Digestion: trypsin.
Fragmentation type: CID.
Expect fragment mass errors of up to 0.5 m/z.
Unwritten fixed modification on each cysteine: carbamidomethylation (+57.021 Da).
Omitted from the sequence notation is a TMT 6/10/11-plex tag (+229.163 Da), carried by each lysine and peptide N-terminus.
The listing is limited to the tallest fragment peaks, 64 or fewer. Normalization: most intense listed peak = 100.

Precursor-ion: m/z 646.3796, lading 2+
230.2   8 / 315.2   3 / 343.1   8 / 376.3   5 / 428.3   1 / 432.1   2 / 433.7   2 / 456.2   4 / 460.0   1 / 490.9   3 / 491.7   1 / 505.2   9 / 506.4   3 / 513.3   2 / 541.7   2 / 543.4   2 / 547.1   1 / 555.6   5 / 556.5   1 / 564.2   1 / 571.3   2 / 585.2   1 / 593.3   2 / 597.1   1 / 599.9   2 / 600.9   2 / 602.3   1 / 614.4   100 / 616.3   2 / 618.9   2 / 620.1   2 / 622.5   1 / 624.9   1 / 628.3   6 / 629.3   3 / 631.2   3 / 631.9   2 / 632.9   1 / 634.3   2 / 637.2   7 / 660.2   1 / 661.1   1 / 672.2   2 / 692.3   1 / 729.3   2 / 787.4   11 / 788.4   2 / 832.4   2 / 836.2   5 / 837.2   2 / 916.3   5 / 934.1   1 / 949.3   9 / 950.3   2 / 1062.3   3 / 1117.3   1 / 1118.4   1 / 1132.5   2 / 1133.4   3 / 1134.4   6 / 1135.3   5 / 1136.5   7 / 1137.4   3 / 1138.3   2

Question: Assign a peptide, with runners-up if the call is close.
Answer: IISEDEK (firm)

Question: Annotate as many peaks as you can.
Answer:
- a1, 315.2
- b1, 343.1
- y1, 376.3
- b2, 456.2
- y2, 505.2
- b3, 543.4
- precursor-H2O(2+), 637.2
- b5, 787.4
- b5 M+1, 788.4
- y5, 836.2
- y5 M+1, 837.2
- b6, 916.3
- y6, 949.3
- y6 M+1, 950.3

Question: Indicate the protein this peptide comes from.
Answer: Serine/threonine-protein kinase 10 (STK10, O94804), residues 547 to 553.